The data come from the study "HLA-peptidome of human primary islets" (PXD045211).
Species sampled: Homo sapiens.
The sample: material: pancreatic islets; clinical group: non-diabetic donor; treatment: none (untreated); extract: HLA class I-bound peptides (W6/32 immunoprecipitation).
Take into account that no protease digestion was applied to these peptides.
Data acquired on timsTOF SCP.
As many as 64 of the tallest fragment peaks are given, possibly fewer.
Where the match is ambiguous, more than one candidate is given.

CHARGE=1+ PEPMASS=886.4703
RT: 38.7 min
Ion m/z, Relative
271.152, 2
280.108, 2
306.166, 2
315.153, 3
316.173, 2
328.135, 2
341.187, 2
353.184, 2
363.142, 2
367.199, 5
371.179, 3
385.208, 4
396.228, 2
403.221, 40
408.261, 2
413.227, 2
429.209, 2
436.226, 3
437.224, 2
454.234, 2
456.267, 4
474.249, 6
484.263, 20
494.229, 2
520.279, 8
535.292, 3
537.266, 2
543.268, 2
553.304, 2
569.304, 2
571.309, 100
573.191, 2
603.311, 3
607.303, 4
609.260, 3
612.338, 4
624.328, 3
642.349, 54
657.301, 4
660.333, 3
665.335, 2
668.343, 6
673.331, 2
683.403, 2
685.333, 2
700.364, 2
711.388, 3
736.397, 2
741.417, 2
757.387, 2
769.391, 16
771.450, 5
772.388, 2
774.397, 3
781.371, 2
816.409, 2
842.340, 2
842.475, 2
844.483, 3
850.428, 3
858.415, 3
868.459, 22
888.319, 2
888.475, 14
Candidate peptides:
#1 LMAPAPSTV: 99%
Molecular formula: C39H67N9O12S
Calculated monoisotopic mass: 885.4630 Da
Bond coverage: 7 of 8
Taxon: Homo sapiens
Residues the ladder does not order: L1-M2
Annotation: y3+ = 306.166 | y4+ = 403.221 | y5+ = 474.249 | y6+ = 571.309 | y7+ = 642.349 | b3+ = 316.173 | b4+ = 413.227 | b5+ = 484.263 | b7+ = 668.343 | b8+ = 769.391 | y4-H2O+ = 385.208 | y6-H2O+ = 553.304 | y7-H2O+ = 624.328 | a5+ = 456.267 | p-H2O+ = 868.459 | PAPS internal = 353.184 | MAPA internal = 371.179 | PAPST internal = 454.234